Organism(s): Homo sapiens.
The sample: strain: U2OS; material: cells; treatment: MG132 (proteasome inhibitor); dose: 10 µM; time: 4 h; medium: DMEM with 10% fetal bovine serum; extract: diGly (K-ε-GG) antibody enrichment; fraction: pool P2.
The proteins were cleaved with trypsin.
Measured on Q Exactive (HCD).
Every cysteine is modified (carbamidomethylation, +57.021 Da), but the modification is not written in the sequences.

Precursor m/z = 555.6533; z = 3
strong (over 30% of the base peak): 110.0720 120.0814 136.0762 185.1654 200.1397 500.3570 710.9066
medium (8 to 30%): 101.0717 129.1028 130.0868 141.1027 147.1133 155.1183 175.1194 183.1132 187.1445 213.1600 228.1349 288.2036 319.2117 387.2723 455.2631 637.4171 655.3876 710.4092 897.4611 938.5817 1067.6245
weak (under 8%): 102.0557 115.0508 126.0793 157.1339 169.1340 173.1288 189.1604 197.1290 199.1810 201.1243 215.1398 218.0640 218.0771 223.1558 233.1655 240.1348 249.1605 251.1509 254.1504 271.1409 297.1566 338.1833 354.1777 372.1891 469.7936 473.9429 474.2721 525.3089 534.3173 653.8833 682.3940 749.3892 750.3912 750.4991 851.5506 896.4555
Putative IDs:
1. NIQK[+114.0429]ESTLHLVLR	99%
Molecular formula: C72H125N23O22
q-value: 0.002
Assignments: 175.1194 y1, 288.2036 y2, 387.2723 y3, 500.3570 y4, 637.4171 y5, 319.2117 y5++, 750.4991 y6, 851.5506 y7, 938.5817 y8, 469.7936 y8++, 1067.6245 y9, 534.3173 y9++, 655.3876 y10++, 228.1349 b2, 525.3089 y9-H2O++, 710.4092 y11-H2O++, 710.9066 y11-NH3++, 338.1833 b3-H2O, 200.1397 a2, 185.1654 internal-LV-CO, 187.1445 internal-TL-CO, 197.1290 internal-TL-H2O, 213.1600 internal-LV, 215.1398 internal-TL, 223.1558 internal-LH-CO, 251.1509 internal-LH, 354.1777 internal-K[+114.0429]E-H2O, 372.1891 internal-K[+114.0429]E, 101.0717 imm. Q, 102.0557 imm. E, 110.0720 imm. H